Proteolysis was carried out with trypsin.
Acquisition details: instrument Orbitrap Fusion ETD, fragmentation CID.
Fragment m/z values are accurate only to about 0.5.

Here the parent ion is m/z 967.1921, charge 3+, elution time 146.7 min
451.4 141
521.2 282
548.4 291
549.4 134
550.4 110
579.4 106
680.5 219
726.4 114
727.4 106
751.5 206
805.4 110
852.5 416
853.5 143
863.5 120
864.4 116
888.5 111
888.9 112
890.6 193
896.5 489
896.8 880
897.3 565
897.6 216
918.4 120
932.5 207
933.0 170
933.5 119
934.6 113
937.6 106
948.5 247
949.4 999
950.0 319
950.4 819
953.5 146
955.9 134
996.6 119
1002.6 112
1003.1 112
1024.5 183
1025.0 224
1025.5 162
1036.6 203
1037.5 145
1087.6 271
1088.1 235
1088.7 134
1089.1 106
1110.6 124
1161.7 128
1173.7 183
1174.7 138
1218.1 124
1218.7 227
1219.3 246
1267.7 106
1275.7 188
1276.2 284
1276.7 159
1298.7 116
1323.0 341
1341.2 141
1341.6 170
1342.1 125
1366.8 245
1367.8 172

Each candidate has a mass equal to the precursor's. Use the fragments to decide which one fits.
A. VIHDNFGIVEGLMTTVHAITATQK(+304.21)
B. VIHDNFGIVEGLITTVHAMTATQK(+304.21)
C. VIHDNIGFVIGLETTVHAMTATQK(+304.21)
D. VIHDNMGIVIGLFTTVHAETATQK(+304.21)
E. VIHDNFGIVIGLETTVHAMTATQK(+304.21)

It's A: VIHDNFGIVEGLMTTVHAITATQK(+304.21). The b and y ions that match come to 19 for A, 16 for B, 13 for C, 9 for D and 15 for E.

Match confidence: almost certain, 99%
Interpreted peaks:
451.4,y1
579.4,y2
680.5,y3
726.4,b6
751.5,y4
805.4,b15-H2O++
852.5,y5
853.5,y5 M+1
888.5,y14++
896.5,b8
896.8,y22+++
932.5,b17++
953.5,y15++
1002.6,y16++
1025.0,b19++
1036.6,y7
1037.5,y7 M+1
1087.6,y18++
1110.6,b21++
1173.7,y8
1174.7,y8 M+1
1218.1,y20++
1276.2,y21++